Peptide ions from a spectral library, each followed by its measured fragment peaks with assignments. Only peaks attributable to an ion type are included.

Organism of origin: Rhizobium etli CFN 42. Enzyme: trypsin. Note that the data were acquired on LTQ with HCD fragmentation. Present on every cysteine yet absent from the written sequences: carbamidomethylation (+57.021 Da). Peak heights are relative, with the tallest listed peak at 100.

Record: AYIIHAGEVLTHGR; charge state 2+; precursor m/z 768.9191
BEGIN PEAKS
110.072 -- 19 "immonium H"
175.119 -- 12 "y1"
207.113 -- 16 "a2"
209.104 -- 12 "internal HA"
232.141 -- 8 "y2"
235.108 -- 45 "b2"
251.151 -- 10 "internal IH"
322.188 -- 7 "internal IHA"
348.193 -- 55 "b3"
369.201 -- 8 "y3"
461.277 -- 6 "b4"
470.249 -- 10 "y4"
538.785 -- 56 "y10^2"
570.340 -- 11 "a5"
583.332 -- 9 "y5"
595.329 -- 18 "y11^2"
598.335 -- 20 "b5"
651.869 -- 6 "y12^2"
652.369 -- 8 "y12^2 M+1"
669.373 -- 19 "b6"
682.402 -- 10 "y6"
811.442 -- 7 "y7"
855.438 -- 6 "b8"
868.465 -- 81 "y8"
939.503 -- 98 "y9"
1076.561 -- 100 "y10"
1189.649 -- 28 "y11"
END PEAKS
Estimated confidence: high

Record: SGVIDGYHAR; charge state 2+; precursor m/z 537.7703
BEGIN PEAKS
110.072 -- 22 "immonium H"
175.119 -- 27 "y1"
229.118 -- 8 "internal ID"
244.130 -- 40 "b3"
246.156 -- 8 "y2"
359.668 -- 9 "y6^2"
383.215 -- 11 "y3"
416.209 -- 16 "y7^2"
603.301 -- 43 "y5"
718.328 -- 100 "y6"
831.412 -- 63 "y7"
END PEAKS
Estimated confidence: high

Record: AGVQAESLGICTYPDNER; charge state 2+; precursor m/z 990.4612
BEGIN PEAKS
175.119 -- 14 "y1"
200.103 -- 6 "internal QA"
228.135 -- 18 "b3"
285.156 -- 6 "internal GVQ"
299.172 -- 4 "internal VQA"
311.136 -- 4 "internal QAE-H2O"
329.146 -- 9 "internal QAE"
356.194 -- 12 "b4"
410.204 -- 4 "b5-NH3"
418.205 -- 26 "y3"
427.231 -- 8 "b5"
533.233 -- 4 "y4"
556.274 -- 6 "b6"
613.258 -- 9 "y5-NH3"
625.295 -- 5 "b7-H2O"
630.285 -- 67 "y5"
643.307 -- 4 "b7"
738.382 -- 5 "b8-H2O"
793.348 -- 19 "y6"
813.412 -- 6 "b9"
894.397 -- 16 "y7"
1037.404 -- 4 "y8-NH3"
1054.427 -- 65 "y8"
1167.510 -- 23 "y9"
1224.533 -- 100 "y10"
1337.616 -- 30 "y11"
1424.650 -- 47 "y12"
1535.689 -- 4 "y13-H2O"
1553.691 -- 22 "y13"
1624.729 -- 22 "y14"
END PEAKS
Estimated confidence: high

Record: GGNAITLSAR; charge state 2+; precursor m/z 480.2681
BEGIN PEAKS
175.119 -- 51 "y1"
229.094 -- 23 "b3"
272.136 -- 16 "a4"
300.131 -- 29 "b4"
333.189 -- 14 "y3"
446.274 -- 14 "y4"
547.321 -- 100 "y5"
660.405 -- 56 "y6"
731.445 -- 17 "y7"
END PEAKS
Estimated confidence: high

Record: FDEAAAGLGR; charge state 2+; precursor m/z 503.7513
BEGIN PEAKS
120.081 -- 38 "immonium F"
158.093 -- 32 "y1-NH3"
175.120 -- 100 "y1"
235.109 -- 21 "a2"
263.104 -- 35 "b2"
402.247 -- 29 "y4"
473.285 -- 40 "y5"
544.322 -- 60 "y6"
615.360 -- 45 "y7"
744.402 -- 44 "y8"
859.429 -- 30 "y9"
END PEAKS
Estimated confidence: high